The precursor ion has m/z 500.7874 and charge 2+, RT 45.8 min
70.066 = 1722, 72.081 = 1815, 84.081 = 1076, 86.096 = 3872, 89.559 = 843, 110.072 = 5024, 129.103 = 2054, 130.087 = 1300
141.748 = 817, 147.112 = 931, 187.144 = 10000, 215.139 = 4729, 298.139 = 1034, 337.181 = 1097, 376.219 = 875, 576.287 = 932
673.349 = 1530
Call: TILPAEASAK
ID confidence: 90%
Alternative assignments: none
Theoretical neutral mass: 999.5601 Da | Cleavages seen: 4 of 9 | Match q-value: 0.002 | Protein: Peptidase, M20/M25/M40 family protein (SPD_0152, A0A0H2ZLI6) | Protein's organism: Streptococcus pneumoniae | Precursor neutral mass: 999.560 Da | Residues the ladder does not order: T1-I2, P4-E6, A7-A9
Assignments: 147.112 [y1], 376.219 [y4], 673.349 [y7], 337.181 [y7++], 215.139 [b2], 129.103 [y1-H2O], 130.087 [y1-NH3], 187.144 [a2], 298.139 [int(PAE)], 70.066 [Imm-P], 84.081 [Imm-K-NH3], 86.096 [Imm-L/I]

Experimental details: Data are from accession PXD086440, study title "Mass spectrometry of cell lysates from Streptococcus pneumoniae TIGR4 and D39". The study covers Streptococcus pneumoniae TIGR4 and Streptococcus pneumoniae D39. Experimental condition: strain: D39; genotype: wild type; material: cell lysate; extract: size-exclusion fractions 4-5, >10 kDa, SDS-PAGE band. Protein cleavage by trypsin. Spectrometer: Q Exactive HF.